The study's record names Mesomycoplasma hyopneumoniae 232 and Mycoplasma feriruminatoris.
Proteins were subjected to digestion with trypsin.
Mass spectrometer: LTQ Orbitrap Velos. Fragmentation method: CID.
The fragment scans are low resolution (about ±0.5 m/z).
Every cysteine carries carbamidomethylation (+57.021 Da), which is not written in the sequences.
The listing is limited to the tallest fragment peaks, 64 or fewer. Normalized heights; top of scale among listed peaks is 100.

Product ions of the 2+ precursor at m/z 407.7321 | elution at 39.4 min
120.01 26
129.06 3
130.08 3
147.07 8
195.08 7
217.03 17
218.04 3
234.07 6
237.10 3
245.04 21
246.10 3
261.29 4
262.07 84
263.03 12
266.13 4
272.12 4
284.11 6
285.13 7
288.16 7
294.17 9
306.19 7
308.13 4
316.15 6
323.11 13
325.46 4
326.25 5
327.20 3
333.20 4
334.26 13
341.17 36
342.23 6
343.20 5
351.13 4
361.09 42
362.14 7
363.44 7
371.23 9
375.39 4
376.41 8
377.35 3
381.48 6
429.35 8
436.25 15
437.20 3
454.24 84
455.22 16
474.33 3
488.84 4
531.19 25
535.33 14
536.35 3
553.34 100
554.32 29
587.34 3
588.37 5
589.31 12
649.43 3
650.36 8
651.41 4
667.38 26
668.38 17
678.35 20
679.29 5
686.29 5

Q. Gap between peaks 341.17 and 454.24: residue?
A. The distance between the peaks is 113.07, which fits the residue mass of leucine or isoleucine (L/I), 113.08.

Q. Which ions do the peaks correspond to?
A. 147.07 = y1 +K, 284.11 = y2 +H, 341.17 = y3 +G, 454.24 = y4 +L, 553.34 = y5 +V, 667.38 = y6 +N, 334.26 = y6^2+, 262.07 = b2 +FN, 361.09 = b3 +V, 474.33 = b4 +L, 531.19 = b5 +G, 129.06 = y1-H2O, 130.08 = y1-NH3, 266.13 = y2-H2O, 323.11 = y3-H2O, 436.25 = y4-H2O, 535.33 = y5-H2O, 245.04 = b2-NH3, 234.07 = a2, 333.20 = a3, 362.14 = b3 13C, 455.22 = y4 13C, 554.32 = y5 13C

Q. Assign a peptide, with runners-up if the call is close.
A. FNVLGHK
Certainty: high, 99%

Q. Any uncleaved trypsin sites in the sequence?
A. No.